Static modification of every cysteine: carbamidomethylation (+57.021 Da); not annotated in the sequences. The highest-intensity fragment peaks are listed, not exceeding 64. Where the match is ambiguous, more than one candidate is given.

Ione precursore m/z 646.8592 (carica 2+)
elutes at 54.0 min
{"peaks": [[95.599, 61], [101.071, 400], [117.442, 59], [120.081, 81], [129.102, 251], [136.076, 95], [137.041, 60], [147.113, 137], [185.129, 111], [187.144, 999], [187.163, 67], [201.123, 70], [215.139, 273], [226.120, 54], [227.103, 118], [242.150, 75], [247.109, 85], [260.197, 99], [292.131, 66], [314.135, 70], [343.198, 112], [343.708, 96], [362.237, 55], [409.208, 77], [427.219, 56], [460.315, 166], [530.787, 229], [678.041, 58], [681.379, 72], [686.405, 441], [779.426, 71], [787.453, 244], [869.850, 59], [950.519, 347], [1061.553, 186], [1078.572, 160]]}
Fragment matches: 147.113 (y1 +K), 260.197 (y2 +L), 460.315 (y4 +SI), 686.405 (y6 +PE), 343.708 (y6 2+), 787.453 (y7 +T), 950.519 (y8 +Y), 1078.572 (y9 +Q), 215.139 (b2 +TL), 343.198 (b3 +Q), 129.102 (y1-H2O), 1061.553 (y9-NH3), 530.787 (y9-H2O 2+), 187.144 (a2), 201.123 (int. SI), 227.103 (int. PE), 242.150 (int. LQ), 292.131 (int. QY), 314.135 (int. PES), 427.219 (int. PESI), 101.071 (immonium Q), 136.076 (immonium Y)
Peptide call: TLQYTPESILK
How sure: 99%
Other possibilities: none close
Elemental formula: C59H97N13O19; Matched intensity: 83%; Bond coverage: 7 of 10; Order taken from the database: T1-L2, P6-E7, S8-I9

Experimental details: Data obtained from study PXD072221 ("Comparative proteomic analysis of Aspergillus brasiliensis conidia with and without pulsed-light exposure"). The specimen is from Aspergillus brasiliensis CBS 101740. Recorded for this sample: strain: CBS 101740; material: conidia; treatment: untreated control; dose: 0 J/cm2. Protein digestion was performed with trypsin. Instrument for these spectra: Q Exactive HF.